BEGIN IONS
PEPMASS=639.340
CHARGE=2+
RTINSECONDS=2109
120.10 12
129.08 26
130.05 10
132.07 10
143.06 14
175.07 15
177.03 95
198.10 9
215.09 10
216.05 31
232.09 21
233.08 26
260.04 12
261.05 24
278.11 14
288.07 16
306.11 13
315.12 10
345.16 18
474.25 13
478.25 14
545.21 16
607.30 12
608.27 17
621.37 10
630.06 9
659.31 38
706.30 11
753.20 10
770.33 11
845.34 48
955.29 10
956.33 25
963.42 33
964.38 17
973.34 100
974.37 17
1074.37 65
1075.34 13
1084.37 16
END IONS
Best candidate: [Carbamidomethyl]-TGVGSIVQGTSSK (35%); or GASVTSRNSSRR (30%)
Measured neutral mass: 1276.665 Da
Peak annotations (first sequence): 963.42 (y10) | 216.05 (b2) | 129.08 (y1-18) | 964.38 (y10 isotope) | 607.30 (y6) | 706.30 (y7) | 315.12 (b3) | 198.10 (b2-18)

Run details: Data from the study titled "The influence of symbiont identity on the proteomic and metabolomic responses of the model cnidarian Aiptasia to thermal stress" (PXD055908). Sample organism: Exaiptasia diaphana. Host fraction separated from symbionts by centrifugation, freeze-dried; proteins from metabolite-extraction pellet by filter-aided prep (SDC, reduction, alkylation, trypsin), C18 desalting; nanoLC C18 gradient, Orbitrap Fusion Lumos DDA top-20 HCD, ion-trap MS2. Proteolysis was carried out with trypsin. Data were collected with HCD fragmentation on Orbitrap Fusion Lumos. The fragment scans are low resolution (about ±0.5 m/z).